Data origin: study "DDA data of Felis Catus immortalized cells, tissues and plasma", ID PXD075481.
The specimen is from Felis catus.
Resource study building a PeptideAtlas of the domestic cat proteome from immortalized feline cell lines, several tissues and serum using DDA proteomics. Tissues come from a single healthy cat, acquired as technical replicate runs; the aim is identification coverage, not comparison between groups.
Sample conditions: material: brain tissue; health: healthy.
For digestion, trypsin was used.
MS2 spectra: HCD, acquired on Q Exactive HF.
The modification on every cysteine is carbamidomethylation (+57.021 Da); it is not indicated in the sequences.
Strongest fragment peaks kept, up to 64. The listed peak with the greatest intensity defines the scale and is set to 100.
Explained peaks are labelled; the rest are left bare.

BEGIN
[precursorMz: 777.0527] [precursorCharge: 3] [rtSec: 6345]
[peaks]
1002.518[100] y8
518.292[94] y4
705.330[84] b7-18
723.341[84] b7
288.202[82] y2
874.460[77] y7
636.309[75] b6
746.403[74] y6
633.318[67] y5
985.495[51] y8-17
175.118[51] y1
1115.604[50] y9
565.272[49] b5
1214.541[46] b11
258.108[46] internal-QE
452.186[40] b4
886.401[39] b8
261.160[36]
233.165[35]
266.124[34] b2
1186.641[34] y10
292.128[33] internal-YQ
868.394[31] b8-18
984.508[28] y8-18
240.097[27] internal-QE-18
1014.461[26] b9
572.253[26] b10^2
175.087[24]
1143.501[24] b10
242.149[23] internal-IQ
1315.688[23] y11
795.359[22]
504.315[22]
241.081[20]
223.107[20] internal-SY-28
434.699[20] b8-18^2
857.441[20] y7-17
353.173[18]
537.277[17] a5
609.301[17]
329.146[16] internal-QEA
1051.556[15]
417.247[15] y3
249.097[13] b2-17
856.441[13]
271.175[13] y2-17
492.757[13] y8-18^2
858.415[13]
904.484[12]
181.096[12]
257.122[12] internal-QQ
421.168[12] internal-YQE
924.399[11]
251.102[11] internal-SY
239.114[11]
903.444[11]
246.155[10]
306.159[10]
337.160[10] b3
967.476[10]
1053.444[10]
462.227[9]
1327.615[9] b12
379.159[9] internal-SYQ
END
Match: HQADIASYQEAIQQLDTELR (99%)
PTMs: none | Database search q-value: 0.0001 | Protein match: IF rod domain-containing protein (NEFH, A0ABI7ZCU4) | Position in protein: 350-369 | Species: Felis catus | Precursor neutral mass: 2328.136 Da | Order not shown by the fragments: H1-Q2